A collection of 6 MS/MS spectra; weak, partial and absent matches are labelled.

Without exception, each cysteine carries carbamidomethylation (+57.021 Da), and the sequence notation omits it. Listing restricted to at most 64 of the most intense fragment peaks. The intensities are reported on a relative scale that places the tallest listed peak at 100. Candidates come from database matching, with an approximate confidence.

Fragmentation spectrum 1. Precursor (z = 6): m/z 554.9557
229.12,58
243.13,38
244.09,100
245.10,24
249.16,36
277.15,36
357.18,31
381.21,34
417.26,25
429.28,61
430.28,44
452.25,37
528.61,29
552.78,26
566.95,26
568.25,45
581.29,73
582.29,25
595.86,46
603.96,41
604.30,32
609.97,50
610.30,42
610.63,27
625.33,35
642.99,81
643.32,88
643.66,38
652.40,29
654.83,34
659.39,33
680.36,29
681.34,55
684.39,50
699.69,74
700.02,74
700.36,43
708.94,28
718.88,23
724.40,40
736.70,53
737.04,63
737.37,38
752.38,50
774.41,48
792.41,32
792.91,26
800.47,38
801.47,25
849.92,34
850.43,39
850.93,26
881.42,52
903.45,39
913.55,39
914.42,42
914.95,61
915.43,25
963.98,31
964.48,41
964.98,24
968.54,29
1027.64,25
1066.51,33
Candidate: no confident match

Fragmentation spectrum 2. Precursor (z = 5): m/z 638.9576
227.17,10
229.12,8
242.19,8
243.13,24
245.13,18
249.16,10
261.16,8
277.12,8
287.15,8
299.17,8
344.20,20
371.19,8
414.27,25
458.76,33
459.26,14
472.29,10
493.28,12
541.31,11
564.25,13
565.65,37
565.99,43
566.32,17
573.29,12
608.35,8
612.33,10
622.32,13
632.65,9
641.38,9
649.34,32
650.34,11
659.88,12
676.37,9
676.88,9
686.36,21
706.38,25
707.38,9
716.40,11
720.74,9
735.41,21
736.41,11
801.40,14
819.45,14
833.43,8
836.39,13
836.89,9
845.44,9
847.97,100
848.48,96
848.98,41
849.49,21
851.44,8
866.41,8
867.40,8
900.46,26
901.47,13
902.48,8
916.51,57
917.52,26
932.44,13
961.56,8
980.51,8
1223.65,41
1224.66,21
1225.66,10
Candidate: no peptide assigned

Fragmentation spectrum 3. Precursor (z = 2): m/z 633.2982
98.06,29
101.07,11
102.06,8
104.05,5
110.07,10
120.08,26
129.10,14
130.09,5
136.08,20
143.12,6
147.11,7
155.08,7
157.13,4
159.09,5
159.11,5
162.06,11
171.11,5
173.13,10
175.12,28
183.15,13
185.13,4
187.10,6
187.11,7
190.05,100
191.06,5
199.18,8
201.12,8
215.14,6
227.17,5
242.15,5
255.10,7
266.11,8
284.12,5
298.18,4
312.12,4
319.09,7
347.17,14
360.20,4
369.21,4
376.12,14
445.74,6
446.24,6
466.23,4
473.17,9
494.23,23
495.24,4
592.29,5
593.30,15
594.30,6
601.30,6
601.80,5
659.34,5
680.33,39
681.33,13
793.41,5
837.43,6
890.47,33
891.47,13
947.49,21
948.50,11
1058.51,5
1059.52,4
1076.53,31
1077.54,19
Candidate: SQIS[Phospho]PSLPGSGR
How sure: 65%
Other contenders: SQISPS[Phospho]LPGSGR (15%); S[Phospho]QISPSLPGSGR (10%)
The fragments leave the site open.
Fragment matches (first sequence):
mz,ion
157.13,y1-H2O
175.12,y1
199.18,b2-NH3
215.14,y2-NH3
312.12,b3-NH3
319.09,y3
376.12,y4
473.17,y5
593.30,b5
594.30,b5 13C
680.33,b6
681.33,b6 13C
793.41,b7
890.47,b8
891.47,b8 13C
947.49,b9
948.50,b9 13C

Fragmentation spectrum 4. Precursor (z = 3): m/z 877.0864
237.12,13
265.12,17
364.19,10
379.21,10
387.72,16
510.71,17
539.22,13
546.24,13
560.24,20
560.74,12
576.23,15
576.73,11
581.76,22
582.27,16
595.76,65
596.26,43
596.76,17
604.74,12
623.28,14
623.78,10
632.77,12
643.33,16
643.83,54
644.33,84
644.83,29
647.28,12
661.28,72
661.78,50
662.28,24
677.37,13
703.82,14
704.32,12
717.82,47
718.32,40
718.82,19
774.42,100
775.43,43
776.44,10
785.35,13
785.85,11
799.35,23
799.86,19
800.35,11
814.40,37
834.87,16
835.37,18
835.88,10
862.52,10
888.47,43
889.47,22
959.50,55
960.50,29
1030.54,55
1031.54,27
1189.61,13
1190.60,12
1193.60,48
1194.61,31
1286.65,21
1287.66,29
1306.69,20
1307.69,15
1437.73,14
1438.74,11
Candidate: unidentified

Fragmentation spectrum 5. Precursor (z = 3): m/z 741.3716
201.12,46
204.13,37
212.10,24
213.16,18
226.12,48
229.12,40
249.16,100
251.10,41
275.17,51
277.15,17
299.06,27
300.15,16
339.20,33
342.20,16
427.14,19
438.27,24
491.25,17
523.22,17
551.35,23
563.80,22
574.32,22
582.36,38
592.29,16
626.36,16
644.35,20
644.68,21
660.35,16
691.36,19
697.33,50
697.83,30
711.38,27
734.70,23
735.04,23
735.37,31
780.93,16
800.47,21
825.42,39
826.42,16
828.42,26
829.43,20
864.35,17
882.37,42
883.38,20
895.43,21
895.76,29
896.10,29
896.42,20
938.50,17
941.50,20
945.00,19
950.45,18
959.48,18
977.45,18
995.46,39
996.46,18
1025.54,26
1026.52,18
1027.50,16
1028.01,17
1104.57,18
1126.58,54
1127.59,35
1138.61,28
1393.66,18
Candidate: none found

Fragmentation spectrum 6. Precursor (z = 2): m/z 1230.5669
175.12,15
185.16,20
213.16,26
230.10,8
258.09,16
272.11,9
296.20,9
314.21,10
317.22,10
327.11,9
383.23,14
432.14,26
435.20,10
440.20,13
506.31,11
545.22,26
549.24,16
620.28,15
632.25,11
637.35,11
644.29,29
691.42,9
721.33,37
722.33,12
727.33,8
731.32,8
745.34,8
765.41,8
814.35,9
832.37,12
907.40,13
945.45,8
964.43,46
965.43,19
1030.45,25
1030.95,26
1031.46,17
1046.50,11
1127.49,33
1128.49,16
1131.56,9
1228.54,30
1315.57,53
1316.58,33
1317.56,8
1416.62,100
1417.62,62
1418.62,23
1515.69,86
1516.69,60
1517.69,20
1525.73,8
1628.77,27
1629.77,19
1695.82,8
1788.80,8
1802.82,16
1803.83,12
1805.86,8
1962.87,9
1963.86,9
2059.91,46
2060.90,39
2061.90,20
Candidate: unassigned

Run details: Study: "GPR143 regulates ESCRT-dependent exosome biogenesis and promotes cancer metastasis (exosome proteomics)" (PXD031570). The biological source of the sample is Homo sapiens. The measurements were made on Q Exactive. Low-resolution MS/MS; allow 0.5 m/z on fragment masses.